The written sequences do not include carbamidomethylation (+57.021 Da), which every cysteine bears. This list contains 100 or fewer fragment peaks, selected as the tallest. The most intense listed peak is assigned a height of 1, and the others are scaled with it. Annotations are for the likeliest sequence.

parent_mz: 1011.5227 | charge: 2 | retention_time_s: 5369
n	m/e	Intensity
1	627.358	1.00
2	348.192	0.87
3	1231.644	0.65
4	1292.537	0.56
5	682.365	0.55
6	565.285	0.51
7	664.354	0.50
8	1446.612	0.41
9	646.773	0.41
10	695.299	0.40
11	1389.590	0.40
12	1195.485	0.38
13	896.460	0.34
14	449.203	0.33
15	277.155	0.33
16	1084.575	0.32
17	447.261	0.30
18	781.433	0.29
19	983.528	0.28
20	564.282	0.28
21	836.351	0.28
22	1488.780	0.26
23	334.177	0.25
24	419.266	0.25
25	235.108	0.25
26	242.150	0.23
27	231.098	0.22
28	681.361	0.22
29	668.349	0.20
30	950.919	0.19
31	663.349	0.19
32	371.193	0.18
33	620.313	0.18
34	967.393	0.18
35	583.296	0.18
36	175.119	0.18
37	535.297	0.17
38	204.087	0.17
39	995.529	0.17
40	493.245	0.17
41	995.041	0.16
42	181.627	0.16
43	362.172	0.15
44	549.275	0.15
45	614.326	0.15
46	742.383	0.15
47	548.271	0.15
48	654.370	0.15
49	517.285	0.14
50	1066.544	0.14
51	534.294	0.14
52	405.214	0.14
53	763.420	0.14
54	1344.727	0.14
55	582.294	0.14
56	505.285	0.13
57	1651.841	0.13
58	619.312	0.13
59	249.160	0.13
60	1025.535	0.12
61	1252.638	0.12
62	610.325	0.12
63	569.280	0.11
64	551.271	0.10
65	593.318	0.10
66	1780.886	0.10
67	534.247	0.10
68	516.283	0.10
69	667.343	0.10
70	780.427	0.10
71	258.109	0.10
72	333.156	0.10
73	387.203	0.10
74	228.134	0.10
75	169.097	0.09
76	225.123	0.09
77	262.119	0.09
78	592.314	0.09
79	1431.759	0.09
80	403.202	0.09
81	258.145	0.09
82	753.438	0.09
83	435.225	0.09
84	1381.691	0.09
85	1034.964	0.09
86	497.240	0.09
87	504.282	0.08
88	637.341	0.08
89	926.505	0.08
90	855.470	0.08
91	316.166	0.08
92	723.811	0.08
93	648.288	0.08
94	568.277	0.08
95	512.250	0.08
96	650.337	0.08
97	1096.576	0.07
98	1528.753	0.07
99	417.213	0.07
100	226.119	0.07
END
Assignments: y1 +R = 175.119; y5 = 627.358; y6 +D = 742.383; y7 +L = 855.470; y8 +A = 926.505; y9 +G = 983.528; y10 +T = 1084.575; y11 +F = 1231.644; y12 +I = 1344.727; y13 +S = 1431.759; y14 +G = 1488.780; y15 +Y = 1651.841; y16 +E = 1780.886; b2 +LQ = 242.150; b3 +E = 371.193; y5-NH3 = 610.325; y12-NH3^2 = 664.354; b2-NH3 = 225.123; internal GSI = 258.145; internal SIF = 348.192; internal GSIF = 405.214
Possible sequences:
- LQEYGSIFTGALDPNLQR [confident]
Molecular formula: C90H140N24O29; Precursor error: +4.5 ppm; Matched intensity: 29%; Cleavages seen: 13 of 17; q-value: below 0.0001; Precursor neutral mass: 2021.031 Da
Apparently also in the isolation window: GAINMGDAFSPAPAGTQGPPPMMGMNMNNR (3+), giving y3 = 403.202; y4 = 534.247; y5 = 648.288; y7 = 836.351; y8 = 967.393; y10 = 1195.485; y11 = 1292.537; y12 = 1389.590; y13 = 1446.612

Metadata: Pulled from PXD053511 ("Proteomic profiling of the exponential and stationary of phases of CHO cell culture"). Biological source: Cricetulus griseus. Proteins were digested with trypsin. Acquired on Orbitrap Eclipse with HCD.